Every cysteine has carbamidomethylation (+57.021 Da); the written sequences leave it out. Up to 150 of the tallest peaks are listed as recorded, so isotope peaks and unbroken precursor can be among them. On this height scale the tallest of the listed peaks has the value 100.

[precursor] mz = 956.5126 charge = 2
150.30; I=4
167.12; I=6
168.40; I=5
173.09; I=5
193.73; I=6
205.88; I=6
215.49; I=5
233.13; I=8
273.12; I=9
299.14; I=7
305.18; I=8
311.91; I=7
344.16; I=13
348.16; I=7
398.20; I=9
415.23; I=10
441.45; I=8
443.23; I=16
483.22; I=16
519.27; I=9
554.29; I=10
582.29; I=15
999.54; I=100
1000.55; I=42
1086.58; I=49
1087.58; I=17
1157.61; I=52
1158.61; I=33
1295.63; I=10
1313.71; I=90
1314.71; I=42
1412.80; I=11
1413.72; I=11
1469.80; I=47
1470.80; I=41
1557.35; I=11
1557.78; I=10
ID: ATGNVGVGVASPGVNLDVASK
Certainty: confident
Other candidates: none close
Monoisotopic mass: 1911.0062 Da
Precursor mass error: +2.3 ppm
Intensity explained: 83%
Backbone bonds with an ion: 10 of 20
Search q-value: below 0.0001
From protein: Cell wall surface anchor family protein (Bd2439, Q6MKF5)
Residues: 602-622
Taxon: Bdellovibrio bacteriovorus
Peak identities: 305.18 y3; 519.27 y5; 999.54 y10; 1086.58 y11; 1157.61 y12; 1313.71 y14; 1412.80 y15; 1469.80 y16; 173.09 b2; 344.16 b4; 443.23 b5; 483.22 b6-NH3; 582.29 b7-NH3; 415.23 a5; 273.12 internal TGN; 1000.55 y10 isotope; 1087.58 y11 isotope; 1158.61 y12 isotope; 1314.71 y14 isotope; 1470.80 y16 isotope

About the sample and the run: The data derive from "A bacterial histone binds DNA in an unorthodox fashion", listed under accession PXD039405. Sample details: organism: Bdellovibrio bacteriovorus; material: cells; extract: whole cell extract; method: Q Exactive, HCD, 120 min gradient. The proteins were cleaved with trypsin. Fragmentation: HCD.